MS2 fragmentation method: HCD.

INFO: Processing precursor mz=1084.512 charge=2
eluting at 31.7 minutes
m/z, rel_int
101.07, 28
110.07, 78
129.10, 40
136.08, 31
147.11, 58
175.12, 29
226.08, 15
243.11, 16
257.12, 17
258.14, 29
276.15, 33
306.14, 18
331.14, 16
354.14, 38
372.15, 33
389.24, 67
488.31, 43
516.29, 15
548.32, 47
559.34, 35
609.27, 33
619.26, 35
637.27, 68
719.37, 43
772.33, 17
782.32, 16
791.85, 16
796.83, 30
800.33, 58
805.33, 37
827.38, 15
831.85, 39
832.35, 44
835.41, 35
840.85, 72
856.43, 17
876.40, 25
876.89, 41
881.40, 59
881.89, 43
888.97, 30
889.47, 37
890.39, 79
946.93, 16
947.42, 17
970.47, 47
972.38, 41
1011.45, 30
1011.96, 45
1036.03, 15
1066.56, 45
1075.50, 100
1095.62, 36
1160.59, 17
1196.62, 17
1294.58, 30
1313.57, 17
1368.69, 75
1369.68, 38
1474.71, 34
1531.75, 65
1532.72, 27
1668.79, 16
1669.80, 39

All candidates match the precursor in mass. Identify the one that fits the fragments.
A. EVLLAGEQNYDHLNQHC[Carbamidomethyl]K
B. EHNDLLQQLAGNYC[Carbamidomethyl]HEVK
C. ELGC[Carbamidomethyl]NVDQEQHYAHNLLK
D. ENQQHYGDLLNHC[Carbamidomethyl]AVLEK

ENQQHYGDLLNHC[Carbamidomethyl]AVLEK, choice D. Matched b and y ions: 3 for A, 3 for B, 2 for C and 20 for D.

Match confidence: almost certain, 99%
Fragment matches:
147.11 y1
276.15 y2
389.24 y3
488.31 y4
559.34 y5
719.37 y6
856.43 y7
970.47 y8
1196.62 y10
1368.69 y12
1531.75 y13
1668.79 y14
372.15 b3
637.27 b5
800.33 b6
972.38 b8
805.33 b13^2
840.85 b14^2
890.39 b15^2
946.93 b16^2
1011.45 b17^2
129.10 y1-18
258.14 y2-18
226.08 b2-18
354.14 b3-18
619.26 b5-18
782.32 b6-18
1294.58 b11-18
796.83 b13-17^2
831.85 b14-18^2
832.35 b14-17^2
881.40 b15-18^2
881.89 b15-17^2
609.27 a5
772.33 a6
1075.50 parent-18^2
243.11 NQ internal
257.12 QQ internal
331.14 C[Carbamidomethyl]AV internal
101.07 imm Q
110.07 imm H
136.08 imm Y